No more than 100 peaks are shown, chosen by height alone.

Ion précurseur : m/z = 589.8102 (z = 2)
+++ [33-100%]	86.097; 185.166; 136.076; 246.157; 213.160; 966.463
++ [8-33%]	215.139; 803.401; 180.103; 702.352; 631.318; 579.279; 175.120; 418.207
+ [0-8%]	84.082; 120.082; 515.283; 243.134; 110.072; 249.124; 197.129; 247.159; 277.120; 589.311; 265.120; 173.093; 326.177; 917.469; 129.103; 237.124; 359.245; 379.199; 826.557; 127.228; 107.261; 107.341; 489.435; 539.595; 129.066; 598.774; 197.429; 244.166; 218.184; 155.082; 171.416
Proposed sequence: VLYTANVGDAR
Confidence: 0.99
Mods: none; Elemental formula: C51H83N15O17; Error: -2.8 ppm; Explained intensity: 72%; Backbone bonds with an ion: 7 of 10; From protein: PPM-type phosphatase domain-containing protein (SMACR_12795, A0A8S8ZX56); Protein positions: 359-369; Taxon: Sordaria macrospora; Measured neutral mass: 1177.606 Da
Labelled peaks: immonium L/I 86.097; immonium Y 136.076; TA-H2O internal 155.082; TA internal 173.093; y1 175.120; a2 185.166; b2 213.160; YT-CO internal 237.124; y2 246.157; y2 isotope 247.159; YT internal 265.120; y4 418.207; y6 631.318; y7 702.352; y8 803.401; y9 966.463

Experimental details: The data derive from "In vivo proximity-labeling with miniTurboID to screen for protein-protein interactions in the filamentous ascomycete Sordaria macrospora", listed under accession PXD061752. Sampled organism(s): Sordaria macrospora. The sample: material: mycelium, biotin affinity-enriched proteins; medium: Biomalt maize medium. Digestion enzyme: trypsin. MS instrument: Q Exactive HF. Where isotope peaks gave a fragment's charge, it was converted to its singly charged m/z.